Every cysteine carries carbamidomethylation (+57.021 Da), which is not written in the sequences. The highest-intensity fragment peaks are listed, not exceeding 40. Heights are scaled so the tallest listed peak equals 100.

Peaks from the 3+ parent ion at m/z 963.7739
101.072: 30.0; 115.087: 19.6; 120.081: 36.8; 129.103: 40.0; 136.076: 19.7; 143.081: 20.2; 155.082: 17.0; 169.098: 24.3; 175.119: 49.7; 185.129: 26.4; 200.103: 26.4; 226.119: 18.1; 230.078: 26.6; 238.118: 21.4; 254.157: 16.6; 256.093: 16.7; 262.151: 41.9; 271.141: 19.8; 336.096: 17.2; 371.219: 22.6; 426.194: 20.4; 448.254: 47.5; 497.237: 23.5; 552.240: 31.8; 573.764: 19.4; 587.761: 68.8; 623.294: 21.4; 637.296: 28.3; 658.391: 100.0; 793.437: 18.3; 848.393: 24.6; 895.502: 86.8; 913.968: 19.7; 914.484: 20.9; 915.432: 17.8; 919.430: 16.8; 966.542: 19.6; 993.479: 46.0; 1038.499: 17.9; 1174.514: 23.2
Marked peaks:
- y1, 175.12
- y2, 262.15
- y4, 448.25
- y6, 658.39
- y9, 993.48
- y9(2+), 497.24
- b9, 848.39
- b10, 919.43
- y7-H3PO4(2+), 371.22
- y9-H3PO4, 895.50
- y10-H3PO4, 966.54
- b12-H3PO4(2+), 552.24
- b13-H3PO4, 1174.51
- b13-H3PO4(2+), 587.76
- b14-H3PO4(2+), 637.30
- int AA-CO, 115.09
- int AA, 143.08
- int PG, 155.08
- int PA, 169.10
- int AL, 185.13
- int AQ, 200.10
- int APG, 226.12
- int AAQ, 271.14
- int PGT(ph), 336.10
- imm(Q), 101.07
Peptide call: DAGDHPAALADS(ph)AVLAAAQAPGT(ph)PISVSR
How sure: 90%
Precursor mass error: -3.7 ppm; Backbone bonds with an ion: 7 of 28; Neutral mass: 2888.300 Da

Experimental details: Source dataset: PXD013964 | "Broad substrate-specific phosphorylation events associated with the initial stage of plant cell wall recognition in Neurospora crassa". Origin (species): Neurospora crassa. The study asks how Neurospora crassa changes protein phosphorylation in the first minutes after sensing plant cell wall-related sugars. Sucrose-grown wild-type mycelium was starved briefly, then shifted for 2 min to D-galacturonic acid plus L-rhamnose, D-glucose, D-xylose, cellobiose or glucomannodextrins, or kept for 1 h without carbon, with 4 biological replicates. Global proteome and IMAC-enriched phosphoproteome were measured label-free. For digestion, trypsin was used. The peptides were measured on Q Exactive.